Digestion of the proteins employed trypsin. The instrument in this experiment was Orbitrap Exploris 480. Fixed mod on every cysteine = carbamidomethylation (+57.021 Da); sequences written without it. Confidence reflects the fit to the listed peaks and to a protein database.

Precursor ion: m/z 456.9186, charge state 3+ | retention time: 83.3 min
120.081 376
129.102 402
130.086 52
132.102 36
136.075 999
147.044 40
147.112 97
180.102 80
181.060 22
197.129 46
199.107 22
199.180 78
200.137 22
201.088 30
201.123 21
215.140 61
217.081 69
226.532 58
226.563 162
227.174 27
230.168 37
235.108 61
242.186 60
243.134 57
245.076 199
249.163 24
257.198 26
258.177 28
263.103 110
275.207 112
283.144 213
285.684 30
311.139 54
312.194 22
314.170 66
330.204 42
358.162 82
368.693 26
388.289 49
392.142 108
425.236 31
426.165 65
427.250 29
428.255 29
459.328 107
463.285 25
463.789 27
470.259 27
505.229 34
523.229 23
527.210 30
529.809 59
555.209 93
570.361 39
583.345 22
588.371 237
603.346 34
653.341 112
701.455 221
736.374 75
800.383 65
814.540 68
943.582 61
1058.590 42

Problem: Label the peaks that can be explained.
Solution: 147.11 -> y1, 275.21 -> y2, 388.29 -> y3, 459.33 -> y4, 230.17 -> y4++, 588.37 -> y5, 701.46 -> y6, 814.54 -> y7, 943.58 -> y8, 529.81 -> y9++, 603.35 -> y10++, 311.14 -> b2, 426.17 -> b3, 555.21 -> b4, 129.10 -> y1-H2O, 130.09 -> y1-NH3, 257.20 -> y2-H2O, 258.18 -> y2-NH3, 570.36 -> y5-H2O, 285.68 -> y5-H2O++, 463.29 -> y8-H2O++, 283.14 -> a2, 527.21 -> a4, 199.18 -> internal IL-CO, 201.09 -> internal EA, 215.14 -> internal EI-CO, 217.08 -> internal DE-CO, 227.17 -> internal IL, 235.11 -> internal FD-CO, 242.19 -> internal LK, 243.13 -> internal EI, 245.08 -> internal DE, 263.10 -> internal FD, 314.17 -> internal LEA, 358.16 -> internal DEI, 392.14 -> internal FDE, 505.23 -> internal FDEI, 120.08 -> immonium F, 136.08 -> immonium Y, 463.79 -> y8-H2O++ isotope

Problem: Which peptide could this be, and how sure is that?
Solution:
- YFDEILEALKK (confidence 99%)

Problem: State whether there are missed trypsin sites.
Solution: 1: after K10.